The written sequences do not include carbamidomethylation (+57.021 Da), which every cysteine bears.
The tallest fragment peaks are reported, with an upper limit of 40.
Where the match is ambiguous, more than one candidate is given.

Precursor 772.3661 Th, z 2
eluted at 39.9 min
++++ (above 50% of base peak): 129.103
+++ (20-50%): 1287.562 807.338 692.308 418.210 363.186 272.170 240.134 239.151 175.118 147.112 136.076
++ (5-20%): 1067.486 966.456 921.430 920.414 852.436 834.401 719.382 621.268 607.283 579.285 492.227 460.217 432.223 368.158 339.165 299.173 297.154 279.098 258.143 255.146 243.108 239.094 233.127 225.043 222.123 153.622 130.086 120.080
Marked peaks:
120.08,Imm-F
129.10,y_1-H2O
130.09,y_1-NH3
136.08,Imm-Y
147.11,y_1
239.15,b_2-H2O
240.13,b_2-NH3
258.14,y_2-H2O
297.15,b_3-NH3
363.19,y_3
368.16,internal GYF
460.22,b_4-NH3
492.23,y_4
607.28,b_5-NH3
621.27,y_5
692.31,y_6
719.38,b_6-H2O
807.34,y_7
834.40,b_7-H2O
920.41,y_8
1067.49,y_9
1287.56,y_11
Leading candidate: QKGYFLN[+0.9840]AEESEK (firm)
Modified residues: deamidation on N7
Theoretical neutral mass: 1542.7202 Da
Mass error: -1.7 ppm
Explained intensity: 68%
Bond coverage: 9 of 12
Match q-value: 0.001
Neutral mass: 1542.718 Da

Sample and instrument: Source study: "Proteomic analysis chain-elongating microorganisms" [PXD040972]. Experimental condition: organism: Clostridium kluyveri-dominated enrichment culture; material: cell pellet; medium: mineral medium. Peptides were produced with trypsin as the protease. Mass spectrometer Q Exactive, fragmentation HCD.